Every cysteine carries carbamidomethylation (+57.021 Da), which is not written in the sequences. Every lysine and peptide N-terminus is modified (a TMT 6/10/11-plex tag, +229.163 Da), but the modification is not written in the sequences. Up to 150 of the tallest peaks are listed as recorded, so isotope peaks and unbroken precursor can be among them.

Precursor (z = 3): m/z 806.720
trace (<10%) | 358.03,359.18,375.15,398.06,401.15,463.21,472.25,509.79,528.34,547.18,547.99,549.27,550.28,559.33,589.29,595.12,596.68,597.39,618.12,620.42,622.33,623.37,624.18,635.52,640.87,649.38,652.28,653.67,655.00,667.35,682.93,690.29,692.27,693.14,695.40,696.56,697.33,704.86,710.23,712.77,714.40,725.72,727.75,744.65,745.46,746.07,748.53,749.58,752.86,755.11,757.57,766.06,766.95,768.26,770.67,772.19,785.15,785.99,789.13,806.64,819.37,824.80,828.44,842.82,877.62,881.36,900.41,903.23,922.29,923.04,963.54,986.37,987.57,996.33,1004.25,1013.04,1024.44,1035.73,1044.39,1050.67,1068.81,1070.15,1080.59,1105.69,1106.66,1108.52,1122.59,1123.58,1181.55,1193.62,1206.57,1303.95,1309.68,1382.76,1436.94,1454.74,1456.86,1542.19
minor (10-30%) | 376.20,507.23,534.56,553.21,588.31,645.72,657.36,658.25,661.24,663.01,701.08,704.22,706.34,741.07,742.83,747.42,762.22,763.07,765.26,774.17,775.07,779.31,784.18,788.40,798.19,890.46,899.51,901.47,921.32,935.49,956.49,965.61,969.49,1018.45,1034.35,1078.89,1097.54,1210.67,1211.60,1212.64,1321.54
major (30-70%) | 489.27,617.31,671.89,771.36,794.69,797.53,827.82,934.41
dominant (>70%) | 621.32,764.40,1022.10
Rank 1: NYNPGDQSTDYGIFQINSR
Posterior probability: 0.99
Modifications: only the fixed ones; Molecular formula: C102[13C]4H157N28[15N]O36; Intensity explained: 44%; Backbone bonds with an ion: 13 of 18; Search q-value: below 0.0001; Residues whose order the peaks leave open: N1-Y2, P4-D6, N17-R19
Peaks accounted for: 621.32 [b3+], 764.40 [y6+], 1022.10 [b16++], 827.82 [b13++], 934.41 [y8+], 771.36 [b12++], 489.27 [y4+], 617.31 [y5+], 901.47 [b14++], 1018.45 [b7+], 742.83 [b11++], 701.08 [y12++], 899.51 [y16++], 661.24 [b10++], 890.46 [b6+], 376.20 [y3+], 1097.54 [y9+], 747.42 [y6-NH3+ or a5+], 507.23 [b2+], 935.49 [y8+ isotope], 765.26 [y6+ isotope], 965.61 [b15++], 956.49 [y17++ or b15-H2O++], 1321.54 [b10+], 657.36 [y11++], 622.33 [b3+ isotope], 618.12 [y5+ isotope], 359.18 [y3-NH3+], 472.25 [y4-NH3+], 1206.57 [b9+], 549.27 [y9++]

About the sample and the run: Species sampled: Rattus norvegicus. Sample conditions: strain: Han Wistar (RjHan:WI); time: 12 weeks on diet; diet: CDAA and CSAA animals mixed in one TMT plex. Protease: trypsin. Mass spectrometer Orbitrap Fusion Lumos, fragmentation CID. Fragment tolerance: 0.5 m/z.